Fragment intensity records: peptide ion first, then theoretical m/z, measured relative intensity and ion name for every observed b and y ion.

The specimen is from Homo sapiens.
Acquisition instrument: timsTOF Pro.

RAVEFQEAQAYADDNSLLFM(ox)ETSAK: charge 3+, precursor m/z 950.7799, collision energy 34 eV
305.1819, 26 y3 / 406.2296, 47 y4 / 466.2352, 88 b8++ / 530.2645, 100 b9++ / 535.2722, 64 y5 / 565.7831, 63 b10++ / 603.3250, 46 b5 / 647.3148, 66 b11++ / 682.3076, 72 y6 / 682.8333, 97 b12++
731.3835, 53 b6 / 740.3468, 57 b13++ / 743.8401, 66 y13++ / 829.3760, 52 y7 / 854.8817, 39 b15++ / 896.4089, 79 y16++ / 898.3977, 67 b16++ / 931.4632, 36 b8 / 942.4601, 43 y8 / 954.9398, 62 b17++
1011.4818, 64 b18++ / 1055.5442, 32 y9 / 1059.5217, 38 b9 / 1085.0160, 25 b19++ / 1124.5073, 53 y20++ / 1130.5590, 56 b10 / 1142.5762, 18 y10 / 1198.0415, 44 y21++

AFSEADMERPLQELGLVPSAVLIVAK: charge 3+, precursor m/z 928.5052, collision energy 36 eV
430.3024, 27 y4 / 449.2920, 23 y9++ / 498.8262, 31 y10++ / 621.2515, 40 b6 / 640.4210, 31 y13++ / 642.4549, 16 y6 / 688.3192, 15 b12++ / 713.4920, 17 y7 / 752.2920, 22 b7 / 752.8405, 31 b13++
800.5240, 15 y8 / 809.3825, 25 b14++ / 837.8932, 40 b15++ / 874.0400, 27 y17++ / 881.3345, 16 b8 / 894.4352, 30 b16++ / 897.5768, 100 y9 / 943.9695, 40 b17++ / 996.6452, 26 y10 / 1016.6119, 4 y19++
1037.4357, 3 b9 / 1109.7292, 17 y11 / 1139.6456, 19 y21++ / 1166.7507, 18 y12 / 1175.1642, 20 y22++ / 1247.5725, 9 b11 / 1279.8348, 14 y13 / 1283.2014, 22 y24++ / 1408.8773, 12 y14

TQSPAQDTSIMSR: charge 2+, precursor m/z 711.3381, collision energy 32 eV
230.1135, 81 b2 / 485.2354, 80 b5 / 694.3552, 100 y6 / 809.3822, 76 y7 / 937.4407, 58 y8 / 1008.4778, 24 y9 / 1192.5626, 53 y11

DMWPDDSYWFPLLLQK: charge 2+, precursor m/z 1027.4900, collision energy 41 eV
388.2554, 100 y3 / 433.1540, 90 b3 / 530.2068, 69 b4 / 645.2337, 53 b5 / 711.4763, 65 y6 / 1010.3560, 76 b8 / 1044.6240, 52 y8

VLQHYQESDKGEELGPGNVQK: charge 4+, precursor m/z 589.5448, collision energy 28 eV
213.1598, 50 b2 / 275.1714, 45 y2 / 321.6821, 100 y6++ / 350.1928, 62 y7++ / 374.2398, 38 y3 / 385.2032, 43 b6++ / 406.7349, 32 y8++ / 449.7245, 43 b7++ / 471.2562, 25 y9++ / 478.2773, 29 b4
488.2827, 41 y4 / 545.3042, 100 y5 / 550.7540, 45 b9++ / 628.3357, 49 y12++ / 641.3406, 24 b5 / 642.3569, 95 y6 / 643.3122, 4 b11++ / 699.3784, 66 y7 / 707.8335, 25 b12++ / 729.3652, 57 y14++
769.3992, 41 b6 / 772.3548, 42 b13++ / 812.4625, 37 y8 / 828.8969, 15 b14++ / 857.4076, 37 b15++ / 857.9158, 27 y16++ / 898.4418, 20 b7 / 934.4447, 29 b17++ / 939.4474, 61 y17++ / 941.5051, 26 y9
985.4738, 15 b8 / 991.4661, 40 b18++ / 1007.9769, 21 y18++ / 1100.5007, 39 b9 / 1127.5691, 8 y11 / 1128.5482, 12 y20++

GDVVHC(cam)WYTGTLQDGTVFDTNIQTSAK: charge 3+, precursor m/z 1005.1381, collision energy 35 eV
305.1819, 43 y3 / 406.2296, 42 y4 / 534.2882, 54 y5 / 562.7828, 46 y10++ / 612.3170, 58 y11++ / 647.3723, 31 y6 / 691.3515, 20 y13++ / 695.3165, 53 b12++ / 748.8650, 40 y14++ / 761.4152, 22 y7
812.8943, 53 y15++ / 816.8592, 52 b14++ / 845.3699, 78 b15++ / 854.3614, 94 b7 / 862.4629, 73 y8 / 895.8938, 56 b16++ / 945.4280, 50 b17++ / 977.4898, 55 y9 / 1018.9622, 100 b18++ / 1124.5582, 14 y10
1223.6266, 38 y11 / 1276.5415, 6 b11 / 1389.6256, 38 b12 / 1517.6842, 30 b13

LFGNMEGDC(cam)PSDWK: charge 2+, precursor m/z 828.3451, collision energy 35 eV
261.1598, 48 b2 / 318.1812, 25 b3 / 333.1921, 100 y2 / 432.2242, 37 b4 / 448.2191, 43 y3 / 535.2511, 22 y4 / 563.2646, 25 b5 / 632.3038, 88 y5 / 692.3073, 32 b6 / 792.3345, 31 y6
864.3557, 29 b8 / 907.3615, 18 y7 / 964.3829, 46 y8 / 1024.3862, 34 b9 / 1093.4255, 50 y9 / 1224.4659, 20 y10 / 1338.5089, 8 y11 / 1395.5304, 21 y12

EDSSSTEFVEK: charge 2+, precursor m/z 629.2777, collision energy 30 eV
245.0768, 81 b2 / 276.1554, 80 y2 / 332.1088, 51 b3 / 375.2238, 100 y3 / 419.1409, 66 b4 / 522.2922, 37 y4 / 607.2206, 31 b6 / 651.3348, 53 y5 / 736.2632, 41 b7 / 752.3825, 96 y6
839.4146, 19 y7 / 926.4465, 62 y8 / 982.4000, 48 b9 / 1013.4786, 55 y9 / 1128.5055, 50 y10

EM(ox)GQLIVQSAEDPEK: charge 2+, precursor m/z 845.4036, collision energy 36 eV
373.2082, 49 y3 / 462.1653, 100 b4 / 488.2351, 58 y4 / 617.2777, 19 y5 / 688.3148, 82 y6 / 688.3334, 52 b6 / 775.3469, 50 y7 / 1002.4738, 78 y9 / 1002.4924, 46 b9 / 1115.5579, 7 y10

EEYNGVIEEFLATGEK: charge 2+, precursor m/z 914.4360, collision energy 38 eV
259.0925, 100 b2 / 333.1768, 56 y3 / 422.1558, 54 b3 / 434.2245, 81 y4 / 505.2617, 61 y5 / 536.1987, 44 b4 / 593.2202, 58 b5 / 618.3457, 31 y6 / 692.2886, 65 b6 / 765.4141, 82 y7
805.3727, 46 b7 / 894.4567, 67 y8 / 934.4153, 32 b8 / 1023.4993, 39 y9 / 1136.5834, 44 y10 / 1394.6475, 39 b12